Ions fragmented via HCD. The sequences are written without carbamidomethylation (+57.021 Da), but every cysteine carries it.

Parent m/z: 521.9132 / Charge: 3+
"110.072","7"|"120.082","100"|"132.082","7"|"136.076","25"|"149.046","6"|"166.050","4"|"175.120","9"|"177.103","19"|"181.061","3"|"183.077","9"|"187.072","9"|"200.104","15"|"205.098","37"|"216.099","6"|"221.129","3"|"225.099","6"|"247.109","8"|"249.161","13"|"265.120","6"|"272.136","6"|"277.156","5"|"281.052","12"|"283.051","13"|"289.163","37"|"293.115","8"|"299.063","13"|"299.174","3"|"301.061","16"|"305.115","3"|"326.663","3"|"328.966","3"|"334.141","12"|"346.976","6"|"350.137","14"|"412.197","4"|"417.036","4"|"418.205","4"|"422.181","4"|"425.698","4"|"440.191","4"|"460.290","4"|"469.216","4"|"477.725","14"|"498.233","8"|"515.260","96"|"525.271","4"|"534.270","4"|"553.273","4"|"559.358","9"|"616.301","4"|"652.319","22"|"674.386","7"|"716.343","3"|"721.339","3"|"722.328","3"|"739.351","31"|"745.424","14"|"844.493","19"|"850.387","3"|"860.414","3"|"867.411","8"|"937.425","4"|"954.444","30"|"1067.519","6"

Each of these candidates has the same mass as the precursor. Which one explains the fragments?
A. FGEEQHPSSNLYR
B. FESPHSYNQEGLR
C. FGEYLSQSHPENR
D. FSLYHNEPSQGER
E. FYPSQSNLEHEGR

It is C, FGEYLSQSHPENR. The counts of b and y ions that match are 3 for A, 1 for B, 14 for C, 1 for D and 3 for E.

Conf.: 0.99
What each peak is: {"immonium F": 120.082, "y4": 515.260, "y2": 289.163, "b2": 205.098, "y6": 739.351, "y8": 954.444, "immonium Y": 136.076, "y5": 652.319, "a2": 177.103, "y8^2": 477.725, "GEY internal": 350.137, "YL-28 internal": 249.161, "b3": 334.141, "y1": 175.120, "GE internal": 187.072, "y4-17": 498.233, "EY internal": 293.115, "y7": 867.411, "immonium H": 110.072, "EY-28 internal": 265.120, "SQ internal": 216.099, "y9": 1067.519, "SH internal": 225.099, "y2-17": 272.136, "YL internal": 277.156, "y9^2": 534.270, "y3": 418.205, "SQSH internal": 440.191, "y8-17": 937.425, "y7-17^2": 425.698, "y8-17^2": 469.216, "y7-17": 850.387, "y6-17": 722.328, "y6-18": 721.339, "y5^2": 326.663}